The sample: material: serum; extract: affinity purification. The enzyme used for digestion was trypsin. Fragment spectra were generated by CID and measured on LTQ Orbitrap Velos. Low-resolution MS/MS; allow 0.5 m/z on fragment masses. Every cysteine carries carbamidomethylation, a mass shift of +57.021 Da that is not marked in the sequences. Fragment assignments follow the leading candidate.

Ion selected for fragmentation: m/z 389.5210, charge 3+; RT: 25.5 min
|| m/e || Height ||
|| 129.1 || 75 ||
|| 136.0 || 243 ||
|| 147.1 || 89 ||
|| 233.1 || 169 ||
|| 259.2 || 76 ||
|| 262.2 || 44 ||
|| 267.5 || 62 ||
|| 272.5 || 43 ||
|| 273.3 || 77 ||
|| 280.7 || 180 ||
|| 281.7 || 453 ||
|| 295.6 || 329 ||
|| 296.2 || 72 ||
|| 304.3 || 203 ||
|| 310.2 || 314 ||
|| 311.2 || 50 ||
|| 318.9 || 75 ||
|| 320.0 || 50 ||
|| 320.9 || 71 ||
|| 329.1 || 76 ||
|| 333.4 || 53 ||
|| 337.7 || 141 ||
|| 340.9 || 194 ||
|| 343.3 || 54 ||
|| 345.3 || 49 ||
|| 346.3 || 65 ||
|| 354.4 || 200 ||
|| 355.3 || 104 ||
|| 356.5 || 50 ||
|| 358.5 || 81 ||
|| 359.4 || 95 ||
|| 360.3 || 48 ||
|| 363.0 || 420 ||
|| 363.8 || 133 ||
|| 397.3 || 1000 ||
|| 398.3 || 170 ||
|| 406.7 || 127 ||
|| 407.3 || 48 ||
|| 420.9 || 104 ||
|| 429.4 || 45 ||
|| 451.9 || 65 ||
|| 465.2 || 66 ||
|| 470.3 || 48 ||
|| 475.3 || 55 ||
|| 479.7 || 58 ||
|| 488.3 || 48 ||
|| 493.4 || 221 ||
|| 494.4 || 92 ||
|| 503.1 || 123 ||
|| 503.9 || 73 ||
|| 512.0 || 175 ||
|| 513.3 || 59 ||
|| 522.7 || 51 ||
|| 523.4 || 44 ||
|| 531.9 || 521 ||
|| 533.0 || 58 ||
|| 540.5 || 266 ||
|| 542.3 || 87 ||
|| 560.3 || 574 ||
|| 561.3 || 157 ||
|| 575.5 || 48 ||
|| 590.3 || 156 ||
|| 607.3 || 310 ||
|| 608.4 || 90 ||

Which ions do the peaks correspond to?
{"147.1": "y1", "310.2": "y2", "397.3": "y3", "560.3": "y4", "280.7": "y4^2", "337.7": "y5^2", "512.0": "y8^2", "540.5": "y9^2", "273.3": "b3", "493.4": "b5", "607.3": "b6", "304.3": "b6^2", "429.4": "b8^2", "129.1": "y1-H2O", "542.3": "y4-H2O", "475.3": "b5-H2O", "136.0": "imm(Y)", "398.3": "y3+i", "494.4": "b5+i", "561.3": "y4+i", "608.4": "b6+i"}

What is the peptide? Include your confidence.
SGKGYNYSYK (confident)

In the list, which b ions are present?
b3, b5, b6 and b8.

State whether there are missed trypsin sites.
1: after K3.